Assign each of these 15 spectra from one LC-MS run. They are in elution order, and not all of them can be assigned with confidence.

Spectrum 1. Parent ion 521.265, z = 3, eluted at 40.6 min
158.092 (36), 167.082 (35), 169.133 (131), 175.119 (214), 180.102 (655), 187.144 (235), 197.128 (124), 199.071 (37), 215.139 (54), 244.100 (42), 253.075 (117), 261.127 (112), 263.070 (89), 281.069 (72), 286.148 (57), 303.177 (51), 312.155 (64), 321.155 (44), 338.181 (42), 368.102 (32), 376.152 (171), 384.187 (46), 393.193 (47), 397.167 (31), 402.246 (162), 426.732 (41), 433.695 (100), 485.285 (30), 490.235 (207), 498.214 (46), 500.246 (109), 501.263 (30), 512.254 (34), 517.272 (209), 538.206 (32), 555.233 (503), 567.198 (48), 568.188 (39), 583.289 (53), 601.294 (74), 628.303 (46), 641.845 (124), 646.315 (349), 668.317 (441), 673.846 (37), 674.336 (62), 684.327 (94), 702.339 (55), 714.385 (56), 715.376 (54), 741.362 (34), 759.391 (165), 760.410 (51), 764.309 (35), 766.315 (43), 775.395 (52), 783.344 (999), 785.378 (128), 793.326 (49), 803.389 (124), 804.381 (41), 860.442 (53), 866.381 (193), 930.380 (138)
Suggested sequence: DRVETTTLEDVQR - secure
Modified residues: none
Calculated mass: 1560.7744 Da
Bonds covered: 9 of 12
Protein: Peptidase M16-like protein, possible Zn-dependent (Rmet_5911, Q1LAQ6)
Species: Cupriavidus metallidurans
Observed mass: 1560.773 Da
Fragment annotation: {"y1": 175.119, "y2": 303.177, "y3": 402.246, "y4": 517.272, "y5": 646.315, "y7": 860.442, "b4": 500.246, "b5": 601.294, "b6": 702.339, "b7": 803.389, "y1-17": 158.092, "y2-17": 286.148, "y5-18": 628.303, "b6-18": 684.327, "b7-18": 785.378, "b7-18^2+": 393.193, "a7": 775.395}
Probable second peptide in the scan: LM[+15.9949]DLGC[+57.0215]YR, 2+, precursor 522.24. Ions: b2 261.127, y2 338.181, b3 376.152, y3 498.214, y4 555.233, y5 668.317, y6 783.344, y7 930.380

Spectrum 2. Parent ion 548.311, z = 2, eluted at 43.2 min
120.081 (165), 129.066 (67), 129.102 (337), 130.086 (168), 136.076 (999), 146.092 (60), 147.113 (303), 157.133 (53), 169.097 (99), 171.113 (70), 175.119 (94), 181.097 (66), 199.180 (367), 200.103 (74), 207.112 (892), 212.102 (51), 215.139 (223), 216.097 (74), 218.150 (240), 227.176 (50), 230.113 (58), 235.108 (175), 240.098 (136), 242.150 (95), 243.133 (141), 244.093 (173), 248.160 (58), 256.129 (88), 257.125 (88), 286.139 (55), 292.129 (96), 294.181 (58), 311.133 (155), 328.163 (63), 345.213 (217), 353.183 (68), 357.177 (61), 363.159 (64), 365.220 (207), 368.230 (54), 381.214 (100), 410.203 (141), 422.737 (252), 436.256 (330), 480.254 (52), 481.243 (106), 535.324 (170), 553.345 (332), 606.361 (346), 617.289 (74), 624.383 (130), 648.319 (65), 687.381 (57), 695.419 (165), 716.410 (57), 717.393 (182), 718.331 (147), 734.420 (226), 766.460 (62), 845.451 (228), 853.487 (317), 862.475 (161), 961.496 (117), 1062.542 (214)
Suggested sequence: LESAAAPAPLR - probable
Modified residues: none
Calculated mass: 1094.6084 Da
Bonds covered: 6 of 10
Protein: Transcriptional regulator, TetR/AcrR-family (Rmet_0384, Q1LRF6)
Species: Cupriavidus metallidurans
Observed mass: 1094.607 Da
Fragment annotation: {"y1": 175.119, "y5": 553.345, "y6": 624.383, "y7": 695.419, "y8": 766.460, "y9": 853.487, "b2": 243.133, "y3-17": 368.230, "a2": 215.139}
Probable second peptide in the scan: AYQQAVAFAK, 2+, precursor 548.79. Ions: y1 147.113, y2 218.150, b2 235.108, y3 365.220, y4 436.256, y5 535.324, y6 606.361, y7 734.420, y8 862.475

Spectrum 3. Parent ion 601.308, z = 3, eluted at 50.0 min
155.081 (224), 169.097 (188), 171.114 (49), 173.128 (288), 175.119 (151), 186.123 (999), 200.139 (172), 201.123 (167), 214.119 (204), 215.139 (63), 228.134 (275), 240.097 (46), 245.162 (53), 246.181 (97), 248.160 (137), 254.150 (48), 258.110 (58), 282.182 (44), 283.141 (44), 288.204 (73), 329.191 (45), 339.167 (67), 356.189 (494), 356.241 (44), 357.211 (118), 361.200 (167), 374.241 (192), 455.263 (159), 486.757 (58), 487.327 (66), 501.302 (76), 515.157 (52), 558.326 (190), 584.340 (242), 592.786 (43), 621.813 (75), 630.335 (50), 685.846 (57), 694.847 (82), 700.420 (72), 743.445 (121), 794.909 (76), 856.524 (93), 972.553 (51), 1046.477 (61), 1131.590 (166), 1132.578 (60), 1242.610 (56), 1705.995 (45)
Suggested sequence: NVSLEQC[+57.0215]DLGKGPGVTK - secure
Modified residues: carbamidomethylation on C7
Calculated mass: 1800.9040 Da
Bonds covered: 9 of 16
Protein: SoxAX cytochrome complex subunit A (soxA, Q1LHT4)
Species: Cupriavidus metallidurans
Observed mass: 1800.902 Da
Fragment annotation: {"y2": 248.160, "y5": 501.302, "y6": 558.326, "y8": 743.445, "y9": 856.524, "y11": 1131.590, "y12^2+": 630.335, "y13^2+": 694.847, "y15^2+": 794.909, "b2": 214.119, "y12-17": 1242.610, "y12-17^2+": 621.813, "y13-18^2+": 685.846, "b3-18": 283.141, "a2": 186.123, "internal PGV": 254.150}

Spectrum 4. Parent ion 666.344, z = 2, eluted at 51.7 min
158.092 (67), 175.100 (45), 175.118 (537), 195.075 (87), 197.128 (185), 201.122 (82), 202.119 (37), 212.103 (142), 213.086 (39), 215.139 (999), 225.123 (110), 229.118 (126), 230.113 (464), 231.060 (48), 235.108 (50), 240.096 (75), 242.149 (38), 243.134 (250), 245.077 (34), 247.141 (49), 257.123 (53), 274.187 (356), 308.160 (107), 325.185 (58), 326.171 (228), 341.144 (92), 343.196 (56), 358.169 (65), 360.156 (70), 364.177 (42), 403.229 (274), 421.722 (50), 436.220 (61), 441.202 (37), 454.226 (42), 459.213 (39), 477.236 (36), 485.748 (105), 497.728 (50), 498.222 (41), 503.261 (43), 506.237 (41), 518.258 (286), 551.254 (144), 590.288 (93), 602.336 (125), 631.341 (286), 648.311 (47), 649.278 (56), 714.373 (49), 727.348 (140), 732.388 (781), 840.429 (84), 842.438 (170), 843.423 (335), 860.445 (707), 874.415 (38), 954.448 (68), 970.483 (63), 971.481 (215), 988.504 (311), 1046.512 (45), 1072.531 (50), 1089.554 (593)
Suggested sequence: EITQQTLDEVR - secure
Modified residues: none
Calculated mass: 1330.6729 Da
Bonds covered: 9 of 10
Protein: Tryptophan--tRNA ligase (trpS, Q1LRA0)
Species: Cupriavidus metallidurans
Observed mass: 1330.673 Da
Fragment annotation: {"y1": 175.118, "y2": 274.187, "y3": 403.229, "y4": 518.258, "y5": 631.341, "y6": 732.388, "y7": 860.445, "y8": 988.504, "y9": 1089.554, "b2": 243.134, "y1-17": 158.092, "y6-18": 714.373, "y7-18": 842.438, "y7-17": 843.423, "y7-18^2+": 421.722, "y8-17": 971.481, "y8-18^2+": 485.748, "y9-17": 1072.531, "b2-18": 225.123, "b3-18": 326.171, "b4-18": 454.226, "a2": 215.139, "internal LD-28": 201.122, "internal TQ-28": 202.119, "internal TQ-18": 212.103, "internal LD": 229.118, "internal TQ": 230.113, "internal DE": 245.077, "internal QQ": 257.123, "internal ITQ-18": 325.185, "internal ITQ": 343.196, "internal TQQ": 358.169}

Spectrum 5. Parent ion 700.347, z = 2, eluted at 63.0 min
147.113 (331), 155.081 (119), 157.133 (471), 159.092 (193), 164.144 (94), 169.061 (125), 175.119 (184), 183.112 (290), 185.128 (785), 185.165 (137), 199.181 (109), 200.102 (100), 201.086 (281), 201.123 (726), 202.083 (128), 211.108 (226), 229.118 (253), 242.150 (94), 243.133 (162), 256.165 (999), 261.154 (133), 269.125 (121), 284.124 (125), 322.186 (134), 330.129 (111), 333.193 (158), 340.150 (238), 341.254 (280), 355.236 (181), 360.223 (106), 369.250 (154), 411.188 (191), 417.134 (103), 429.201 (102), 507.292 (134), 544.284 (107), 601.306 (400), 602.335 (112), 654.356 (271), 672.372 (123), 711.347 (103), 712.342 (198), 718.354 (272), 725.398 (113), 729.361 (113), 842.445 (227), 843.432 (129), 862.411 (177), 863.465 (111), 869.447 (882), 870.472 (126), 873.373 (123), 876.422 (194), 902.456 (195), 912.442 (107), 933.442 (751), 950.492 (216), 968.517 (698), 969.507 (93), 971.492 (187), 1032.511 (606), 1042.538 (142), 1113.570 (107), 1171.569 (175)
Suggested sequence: EVEAELQGPNWK - secure
Modified residues: none
Calculated mass: 1398.6779 Da
Bonds covered: 9 of 11
Protein: Bis(5'-nucleosyl)-tetraphosphatase, symmetrical (apaH, Q1LJR7)
Species: Cupriavidus metallidurans
Observed mass: 1398.679 Da
Fragment annotation: {"y1": 147.113, "y2": 333.193, "y4": 544.284, "y5": 601.306, "y6": 729.361, "y7": 842.445, "y8": 971.492, "y9": 1042.538, "y10": 1171.569, "b2": 229.118, "b4": 429.201, "y6-17": 712.342, "b2-18": 211.108, "b3-18": 340.150, "b4-18": 411.188, "a2": 201.123, "internal GPN": 269.125, "internal EAE": 330.129, "immonium W": 159.092}
Probable second peptide in the scan: IAAIVGSAPVM[+15.9949]EAR, 2+, precursor 700.88. Ions: y1 175.119, b2 185.128, b3 256.165, b4 369.250, y6 718.354, y8 876.422, y9 933.442, y10 1032.511

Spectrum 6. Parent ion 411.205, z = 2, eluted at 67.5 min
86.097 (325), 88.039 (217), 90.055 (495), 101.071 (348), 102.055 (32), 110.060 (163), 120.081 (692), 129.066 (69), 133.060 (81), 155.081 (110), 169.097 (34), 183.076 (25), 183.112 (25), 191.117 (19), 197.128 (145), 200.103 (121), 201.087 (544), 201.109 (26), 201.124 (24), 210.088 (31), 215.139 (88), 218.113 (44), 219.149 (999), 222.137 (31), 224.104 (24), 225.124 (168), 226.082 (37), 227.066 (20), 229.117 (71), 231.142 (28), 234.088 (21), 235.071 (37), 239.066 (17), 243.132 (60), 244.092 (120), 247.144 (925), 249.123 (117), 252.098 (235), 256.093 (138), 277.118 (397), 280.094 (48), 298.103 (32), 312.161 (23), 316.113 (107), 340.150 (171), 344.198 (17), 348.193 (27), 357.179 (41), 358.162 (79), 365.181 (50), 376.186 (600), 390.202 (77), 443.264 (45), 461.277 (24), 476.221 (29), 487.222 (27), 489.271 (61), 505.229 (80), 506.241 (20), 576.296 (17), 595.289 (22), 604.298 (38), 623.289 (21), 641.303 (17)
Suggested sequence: VFELDQA - probable
Modified residues: none
Calculated mass: 820.3967 Da
Bonds covered: 5 of 6
Protein: Aspartokinase (lysC, Q1LPF1)
Species: Cupriavidus metallidurans
Observed mass: 820.395 Da
Fragment annotation: {"y1": 90.055, "y2": 218.113, "b2": 247.144, "b3": 376.186, "b4": 489.271, "b5": 604.298, "y2-18": 200.103, "y2-17": 201.087, "y3-17": 316.113, "a2": 219.149, "a3": 348.193, "a4": 461.277, "internal LD-28": 201.124, "internal EL-28": 215.139, "internal EL-18": 225.124, "internal LD": 229.117, "internal EL": 243.132, "internal DQ": 244.092, "internal FE-28": 249.123, "internal FE": 277.118, "internal ELD-18": 340.150, "internal LDQ": 357.179, "internal ELD": 358.162, "internal FEL": 390.202, "internal FELD": 505.229, "immonium L/I": 86.097, "immonium D": 88.039, "immonium Q": 101.071, "immonium E": 102.055, "immonium F": 120.081}

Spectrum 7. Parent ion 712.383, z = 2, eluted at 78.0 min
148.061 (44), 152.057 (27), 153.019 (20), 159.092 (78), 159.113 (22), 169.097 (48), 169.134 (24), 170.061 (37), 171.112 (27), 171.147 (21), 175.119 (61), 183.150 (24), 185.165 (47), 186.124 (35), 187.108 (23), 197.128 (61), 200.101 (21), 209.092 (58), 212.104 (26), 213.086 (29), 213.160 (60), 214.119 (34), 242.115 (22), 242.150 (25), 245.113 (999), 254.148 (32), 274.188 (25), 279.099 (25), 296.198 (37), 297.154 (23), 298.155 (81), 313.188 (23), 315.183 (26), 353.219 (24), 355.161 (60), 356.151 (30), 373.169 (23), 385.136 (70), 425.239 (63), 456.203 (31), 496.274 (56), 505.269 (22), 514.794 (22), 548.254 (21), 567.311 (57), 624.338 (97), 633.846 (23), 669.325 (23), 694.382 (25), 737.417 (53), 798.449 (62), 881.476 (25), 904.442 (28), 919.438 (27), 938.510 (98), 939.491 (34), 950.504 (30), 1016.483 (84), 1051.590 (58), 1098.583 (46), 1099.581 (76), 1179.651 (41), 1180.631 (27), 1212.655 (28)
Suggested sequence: WKPVVEAAGIQPE - secure
Modified residues: none
Calculated mass: 1422.7507 Da
Bonds covered: 6 of 12
Protein: Extra-cytoplasmic solute receptor (bug, Q1LCR2)
Species: Cupriavidus metallidurans
Observed mass: 1422.751 Da
Fragment annotation: {"y1": 148.061, "y2": 245.113, "y3": 373.169, "b2": 315.183, "b8": 881.476, "b9": 938.510, "b10": 1051.590, "b11": 1179.651, "y3-18": 355.161, "b2-17": 298.155, "internal PV-28": 169.134, "internal GI": 171.112, "internal PV": 197.128, "internal AAG": 200.101, "internal IQ": 242.150, "internal PVV": 296.198, "internal AAGI": 313.188, "internal PVVE": 425.239, "internal PVVEA": 496.274, "internal PVVEAA": 567.311, "immonium W": 159.092}

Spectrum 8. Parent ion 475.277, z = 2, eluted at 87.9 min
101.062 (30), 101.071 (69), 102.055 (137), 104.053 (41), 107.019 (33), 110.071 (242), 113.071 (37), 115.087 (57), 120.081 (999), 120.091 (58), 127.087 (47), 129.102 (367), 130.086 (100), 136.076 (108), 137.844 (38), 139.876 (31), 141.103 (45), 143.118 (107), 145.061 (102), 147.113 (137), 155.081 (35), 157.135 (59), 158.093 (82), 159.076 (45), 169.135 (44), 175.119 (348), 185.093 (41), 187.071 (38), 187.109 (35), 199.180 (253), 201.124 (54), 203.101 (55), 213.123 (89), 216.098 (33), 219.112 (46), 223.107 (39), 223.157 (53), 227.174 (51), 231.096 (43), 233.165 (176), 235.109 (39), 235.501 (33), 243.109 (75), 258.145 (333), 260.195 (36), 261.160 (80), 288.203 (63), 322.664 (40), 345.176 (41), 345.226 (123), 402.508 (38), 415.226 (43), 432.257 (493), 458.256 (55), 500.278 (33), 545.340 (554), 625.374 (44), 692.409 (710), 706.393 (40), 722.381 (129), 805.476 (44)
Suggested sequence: SGLFLSGLR - secure
Modified residues: none
Calculated mass: 948.5393 Da
Bonds covered: 7 of 8
Protein: ORC1/DEAH AAA+ ATPase domain-containing protein (Rmet_1779, Q1LMG8)
Species: Cupriavidus metallidurans
Observed mass: 948.539 Da
Fragment annotation: {"y1": 175.119, "y2": 288.203, "y3": 345.226, "y4": 432.257, "y5": 545.340, "y6": 692.409, "b2": 145.061, "b3": 258.145, "y1-17": 158.093, "y4-17": 415.226, "internal LS": 201.124, "internal LF-28": 233.165, "internal LF": 261.160, "immonium F": 120.081}

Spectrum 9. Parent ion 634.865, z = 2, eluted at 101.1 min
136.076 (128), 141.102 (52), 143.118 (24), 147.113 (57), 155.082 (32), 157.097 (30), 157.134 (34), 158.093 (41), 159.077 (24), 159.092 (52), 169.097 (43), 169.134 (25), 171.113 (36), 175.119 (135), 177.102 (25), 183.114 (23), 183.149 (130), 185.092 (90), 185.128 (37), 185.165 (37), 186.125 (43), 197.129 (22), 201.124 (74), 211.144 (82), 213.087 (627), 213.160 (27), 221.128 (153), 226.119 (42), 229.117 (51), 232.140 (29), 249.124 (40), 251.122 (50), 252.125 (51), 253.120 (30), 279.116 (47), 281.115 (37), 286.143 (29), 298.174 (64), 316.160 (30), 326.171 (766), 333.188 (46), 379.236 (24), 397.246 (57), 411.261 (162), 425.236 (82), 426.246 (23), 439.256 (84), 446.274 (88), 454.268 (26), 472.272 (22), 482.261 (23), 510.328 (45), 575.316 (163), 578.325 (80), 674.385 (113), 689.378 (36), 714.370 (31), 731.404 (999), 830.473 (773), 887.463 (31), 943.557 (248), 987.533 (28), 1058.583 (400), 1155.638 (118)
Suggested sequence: LPDIVGVELTGR - secure
Modified residues: none
Calculated mass: 1267.7136 Da
Bonds covered: 11 of 11
Protein: aconitate hydratase (acnA1, Q1LN08)
Species: Cupriavidus metallidurans
Observed mass: 1267.715 Da
Fragment annotation: {"y1": 175.119, "y2": 232.140, "y3": 333.188, "y4": 446.274, "y5": 575.316, "y6": 674.385, "y7": 731.404, "y8": 830.473, "y9": 943.557, "y10": 1058.583, "y11": 1155.638, "y11^2+": 578.325, "b2": 211.144, "b3": 326.171, "b4": 439.256, "y1-17": 158.093, "y3-17": 316.160, "a2": 183.149, "a3": 298.174, "a4": 411.261, "internal VG": 157.097, "internal TG": 159.077, "internal PD-28": 185.092, "internal IV-28": 185.165, "internal DI-28": 201.124, "internal PD": 213.087, "internal IV": 213.160, "internal DI": 229.117, "internal PDIVG": 482.261}

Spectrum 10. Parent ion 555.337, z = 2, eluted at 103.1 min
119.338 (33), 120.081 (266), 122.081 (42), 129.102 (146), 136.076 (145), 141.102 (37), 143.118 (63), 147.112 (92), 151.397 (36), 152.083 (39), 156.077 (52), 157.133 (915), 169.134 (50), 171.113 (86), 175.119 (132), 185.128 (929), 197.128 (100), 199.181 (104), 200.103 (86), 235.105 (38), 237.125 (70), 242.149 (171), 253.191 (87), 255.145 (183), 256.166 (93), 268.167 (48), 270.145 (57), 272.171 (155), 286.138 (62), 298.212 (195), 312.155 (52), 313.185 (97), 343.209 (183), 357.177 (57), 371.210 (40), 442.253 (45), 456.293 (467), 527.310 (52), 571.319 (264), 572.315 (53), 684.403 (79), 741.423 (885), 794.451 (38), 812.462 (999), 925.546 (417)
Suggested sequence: ALLAGLDLAPR - secure
Modified residues: none
Calculated mass: 1108.6604 Da
Bonds covered: 9 of 10
Protein: NAD(P)/FAD-dependent oxidoreductase (Rmet_1600, Q1LMZ3)
Species: Cupriavidus metallidurans
Observed mass: 1108.659 Da
Fragment annotation: {"y1": 175.119, "y2": 272.171, "y3": 343.209, "y4": 456.293, "y5": 571.319, "y6": 684.403, "y7": 741.423, "y8": 812.462, "y9": 925.546, "b2": 185.128, "b3": 298.212, "y2-17": 255.145, "y8-18": 794.451, "a2": 157.133, "internal GL-28": 143.118, "internal GL": 171.113, "internal LAG": 242.149, "internal GLD": 286.138, "internal AGLD": 357.177}

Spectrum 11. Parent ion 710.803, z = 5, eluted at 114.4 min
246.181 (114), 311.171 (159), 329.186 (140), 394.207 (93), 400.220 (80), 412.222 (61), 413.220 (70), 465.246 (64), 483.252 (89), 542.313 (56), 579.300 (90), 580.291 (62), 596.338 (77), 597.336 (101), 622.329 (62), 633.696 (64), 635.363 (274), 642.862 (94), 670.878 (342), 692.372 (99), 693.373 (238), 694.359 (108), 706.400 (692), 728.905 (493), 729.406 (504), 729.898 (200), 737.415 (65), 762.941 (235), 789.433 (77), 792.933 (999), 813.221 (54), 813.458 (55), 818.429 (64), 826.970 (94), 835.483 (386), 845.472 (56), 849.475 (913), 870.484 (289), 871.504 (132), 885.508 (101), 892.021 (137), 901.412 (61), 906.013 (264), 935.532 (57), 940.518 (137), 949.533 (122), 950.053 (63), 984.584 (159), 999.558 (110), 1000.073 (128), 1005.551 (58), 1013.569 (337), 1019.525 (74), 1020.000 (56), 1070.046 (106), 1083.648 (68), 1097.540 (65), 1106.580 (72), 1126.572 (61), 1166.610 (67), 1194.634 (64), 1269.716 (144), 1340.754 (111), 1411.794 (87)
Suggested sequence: TAQPNRPIRPLPDQLISQIAAGEVVERPASVVK - probable
Modified residues: none
Calculated mass: 3548.9791 Da
Bonds covered: 13 of 32
Protein: DNA mismatch repair protein MutL (mutL, Q1LJ95)
Species: Cupriavidus metallidurans
Observed mass: 3548.979 Da
Fragment annotation: {"y2": 246.181, "y8": 885.508, "y9": 984.584, "y10": 1083.648, "y12": 1269.716, "y12^2+": 635.363, "y13": 1340.754, "y13^2+": 670.878, "y14": 1411.794, "y14^2+": 706.400, "y15^2+": 762.941, "y16^2+": 826.970, "y17^2+": 870.484, "b13^2+": 728.905, "b14^2+": 792.933, "b15^2+": 849.475, "b16^2+": 906.013, "b17^2+": 949.533, "b18^2+": 1013.569, "b20^3+": 737.415, "internal SQIA": 400.220, "b13^2+ isotope": 729.406}

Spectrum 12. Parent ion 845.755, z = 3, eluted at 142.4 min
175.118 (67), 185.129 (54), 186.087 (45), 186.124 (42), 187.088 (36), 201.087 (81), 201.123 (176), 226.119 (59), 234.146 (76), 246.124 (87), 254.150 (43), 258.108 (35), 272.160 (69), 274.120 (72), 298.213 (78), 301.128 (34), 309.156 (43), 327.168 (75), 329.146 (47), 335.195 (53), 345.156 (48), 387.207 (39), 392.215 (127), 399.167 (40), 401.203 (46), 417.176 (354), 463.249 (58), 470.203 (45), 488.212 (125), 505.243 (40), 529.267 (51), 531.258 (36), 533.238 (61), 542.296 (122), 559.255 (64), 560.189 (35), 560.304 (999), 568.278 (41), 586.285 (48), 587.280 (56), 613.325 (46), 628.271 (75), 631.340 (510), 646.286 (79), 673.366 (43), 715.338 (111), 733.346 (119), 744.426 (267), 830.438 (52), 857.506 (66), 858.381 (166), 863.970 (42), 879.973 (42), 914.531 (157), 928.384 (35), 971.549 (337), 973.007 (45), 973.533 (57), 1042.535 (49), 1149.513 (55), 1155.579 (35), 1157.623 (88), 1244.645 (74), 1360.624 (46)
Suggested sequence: TVAEQGFPGFDAASWGGLLAPAGTSK - secure
Modified residues: none
Calculated mass: 2534.2442 Da
Bonds covered: 19 of 25
Protein: Extra-cytoplasmic Solute Receptor (bug, Q1LK65)
Species: Cupriavidus metallidurans
Observed mass: 2534.243 Da
Fragment annotation: {"y2": 234.146, "y3": 335.195, "y4": 392.215, "y5": 463.249, "y6": 560.304, "y7": 631.340, "y8": 744.426, "y9": 857.506, "y10": 914.531, "y11": 971.549, "y12": 1157.623, "y13": 1244.645, "b2": 201.123, "b3": 272.160, "b4": 401.203, "b5": 529.267, "b6": 586.285, "b7": 733.346, "b11": 1149.513, "y6-18": 542.296, "y7-18": 613.325, "b3-18": 254.150, "b6-18": 568.278, "b7-18": 715.338, "b14-18": 1360.624, "internal LA": 185.129, "internal QG": 186.087, "internal AE": 201.087, "internal PAG": 226.119, "internal SW-28": 246.124, "internal EQ": 258.108, "internal SW": 274.120, "internal LLA": 298.213, "internal WGG": 301.128, "internal PAGT": 327.168, "internal AEQ": 329.146, "internal ASW": 345.156, "internal PGFD": 417.176, "internal PGFDA": 488.212}

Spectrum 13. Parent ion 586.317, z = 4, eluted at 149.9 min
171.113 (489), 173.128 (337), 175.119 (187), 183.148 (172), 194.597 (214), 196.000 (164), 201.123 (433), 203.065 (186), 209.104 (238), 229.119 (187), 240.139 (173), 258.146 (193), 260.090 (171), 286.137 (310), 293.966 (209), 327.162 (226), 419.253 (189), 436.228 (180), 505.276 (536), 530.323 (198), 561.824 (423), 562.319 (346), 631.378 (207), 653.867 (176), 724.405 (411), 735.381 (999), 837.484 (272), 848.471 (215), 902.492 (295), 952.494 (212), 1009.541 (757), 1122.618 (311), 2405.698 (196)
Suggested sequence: GVAHAALDISDGLIGDLGHILER - probable
Modified residues: none
Calculated mass: 2341.2390 Da
Bonds covered: 9 of 22
Protein: Thiamine-monophosphate kinase (thiL, Q1LIV7)
Species: Cupriavidus metallidurans
Observed mass: 2341.239 Da
Fragment annotation: {"y1": 175.119, "y4": 530.323, "y6": 724.405, "y7": 837.484, "y7^2+": 419.253, "y9": 1009.541, "y9^2+": 505.276, "y10": 1122.618, "y10^2+": 561.824, "b5": 436.228, "b8": 735.381, "b9": 848.471, "internal VA": 171.113, "internal IS-28": 173.128, "internal IS": 201.123, "internal SD": 203.065, "internal AH": 209.104, "internal LD": 229.119, "internal SDG": 260.090, "internal DGL": 286.137}

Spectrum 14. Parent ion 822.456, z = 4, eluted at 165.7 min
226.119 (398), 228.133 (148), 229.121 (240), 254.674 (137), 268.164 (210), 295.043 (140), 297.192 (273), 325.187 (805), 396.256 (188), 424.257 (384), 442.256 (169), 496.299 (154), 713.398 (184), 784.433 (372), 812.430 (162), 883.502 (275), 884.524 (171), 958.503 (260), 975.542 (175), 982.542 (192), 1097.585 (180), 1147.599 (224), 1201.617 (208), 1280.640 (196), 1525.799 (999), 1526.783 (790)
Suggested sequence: LPAVFANAVVDLQPGAVVPEVLESANGFHVVK - uncertain
Observed mass: 3285.795 Da
Fragment annotation: {"y9": 958.503, "y14": 1525.799, "b7": 713.398, "b8": 784.433, "b9": 883.502, "b11": 1097.585, "internal PGA": 226.119, "internal GAV": 228.133, "internal PAV": 268.164, "internal PGAV": 325.187, "internal PGAVV": 424.257}

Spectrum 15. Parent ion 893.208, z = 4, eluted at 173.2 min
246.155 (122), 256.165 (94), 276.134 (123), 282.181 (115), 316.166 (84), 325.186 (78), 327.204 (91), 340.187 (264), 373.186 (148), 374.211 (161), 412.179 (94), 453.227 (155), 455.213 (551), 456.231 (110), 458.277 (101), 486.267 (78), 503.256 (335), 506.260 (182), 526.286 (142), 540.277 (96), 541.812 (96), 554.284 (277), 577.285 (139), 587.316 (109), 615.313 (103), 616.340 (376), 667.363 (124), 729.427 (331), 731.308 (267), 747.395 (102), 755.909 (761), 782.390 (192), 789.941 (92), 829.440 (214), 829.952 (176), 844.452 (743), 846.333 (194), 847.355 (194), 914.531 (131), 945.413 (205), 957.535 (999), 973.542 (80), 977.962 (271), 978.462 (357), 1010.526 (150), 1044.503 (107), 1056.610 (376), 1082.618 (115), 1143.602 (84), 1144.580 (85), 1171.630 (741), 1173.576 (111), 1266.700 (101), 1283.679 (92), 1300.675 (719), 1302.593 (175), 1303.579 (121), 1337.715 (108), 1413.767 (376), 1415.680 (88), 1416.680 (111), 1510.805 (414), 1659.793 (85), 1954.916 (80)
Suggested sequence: VLVNIDLFVSLAETTPQADKLEEVVDYDFMR - probable
Modified residues: none
Calculated mass: 3568.8011 Da
Bonds covered: 6 of 30
Protein: dihydroneopterin aldolase (folB, Q1LS07)
Species: Cupriavidus metallidurans
Observed mass: 3568.803 Da
Fragment annotation: {"y3": 453.227, "y5": 731.308, "y6": 846.333, "y7": 945.413, "y16": 1954.916, "y16^2+": 977.962, "b8": 914.531, "b10-18": 1082.618, "y16^2+ isotope": 978.462}

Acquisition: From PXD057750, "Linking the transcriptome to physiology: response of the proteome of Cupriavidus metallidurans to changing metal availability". Sample: Cupriavidus metallidurans CH34. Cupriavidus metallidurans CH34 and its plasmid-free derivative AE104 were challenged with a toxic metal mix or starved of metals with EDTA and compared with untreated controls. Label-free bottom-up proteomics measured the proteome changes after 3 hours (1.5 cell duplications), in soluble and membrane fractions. Experimental condition: medium: Tris-buffered mineral salt medium with sodium gluconate. The protease used was trypsin. Recorded with HCD fragmentation (instrument: Orbitrap Exploris 480).